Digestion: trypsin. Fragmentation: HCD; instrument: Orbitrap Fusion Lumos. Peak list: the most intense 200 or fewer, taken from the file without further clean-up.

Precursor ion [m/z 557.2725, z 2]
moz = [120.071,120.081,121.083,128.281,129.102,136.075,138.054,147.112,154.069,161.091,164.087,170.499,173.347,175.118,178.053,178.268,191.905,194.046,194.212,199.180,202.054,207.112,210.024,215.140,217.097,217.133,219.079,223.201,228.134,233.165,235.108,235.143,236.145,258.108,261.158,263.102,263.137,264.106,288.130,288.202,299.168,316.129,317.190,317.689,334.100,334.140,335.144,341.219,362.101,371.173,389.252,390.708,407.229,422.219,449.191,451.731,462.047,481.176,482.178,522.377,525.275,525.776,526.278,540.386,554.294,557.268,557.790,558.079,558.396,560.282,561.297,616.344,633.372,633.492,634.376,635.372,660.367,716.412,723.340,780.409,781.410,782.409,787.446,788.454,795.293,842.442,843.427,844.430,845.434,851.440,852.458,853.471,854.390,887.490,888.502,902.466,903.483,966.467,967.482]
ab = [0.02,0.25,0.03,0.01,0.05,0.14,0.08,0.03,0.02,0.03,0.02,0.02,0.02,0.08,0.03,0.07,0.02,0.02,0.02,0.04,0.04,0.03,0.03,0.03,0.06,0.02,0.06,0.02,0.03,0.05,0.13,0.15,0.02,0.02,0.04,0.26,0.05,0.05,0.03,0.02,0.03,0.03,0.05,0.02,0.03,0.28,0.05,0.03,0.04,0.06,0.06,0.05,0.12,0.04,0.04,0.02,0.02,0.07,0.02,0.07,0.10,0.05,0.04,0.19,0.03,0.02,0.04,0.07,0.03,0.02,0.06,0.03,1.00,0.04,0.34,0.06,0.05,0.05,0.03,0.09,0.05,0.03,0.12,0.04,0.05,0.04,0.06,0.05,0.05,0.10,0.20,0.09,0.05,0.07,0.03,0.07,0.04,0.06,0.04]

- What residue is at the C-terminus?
  That is arginine (R).

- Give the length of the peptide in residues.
  Peptide length = 9 residues.

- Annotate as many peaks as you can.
  175.118 y1 +R | 288.202 y2 +L | 389.252 y3 +T | 633.372 y5 +PF | 317.190 y5++ | 780.409 y6 +M[Oxidation] | 390.708 y6++ | 851.440 y7 +A | 966.467 y8 +D | 263.102 b2 +FD | 334.140 b3 +A | 481.176 b4 +M[Oxidation] | 616.344 y5-NH3 | 716.412 y6-CH4SO | 787.446 y7-CH4SO | 316.129 b3-H2O | 235.108 a2 | 525.275 prec-CH4SO++ | 215.140 int TL | 219.079 int AM[Oxidation] | 120.081 imm. F | 121.083 imm. F isotope | 264.106 b2 isotope | 317.689 y5++ isotope | 335.144 b3 isotope | 482.178 b4 isotope | 525.776 prec-CH4SO++ isotope | 526.278 prec-CH4SO++ 2nd isotope | 634.376 y5 isotope | 781.410 y6 isotope | 782.409 y6 2nd isotope | 788.454 y7-CH4SO isotope

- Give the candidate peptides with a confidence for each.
  1. FDAM[Oxidation]PFTLR - 0.99
Likely co-fragmented peptide: LINLVGESLR (2+, m/z 557.33): 341.219 b3 | 561.297 y5 | 660.367 y6 | 887.490 y8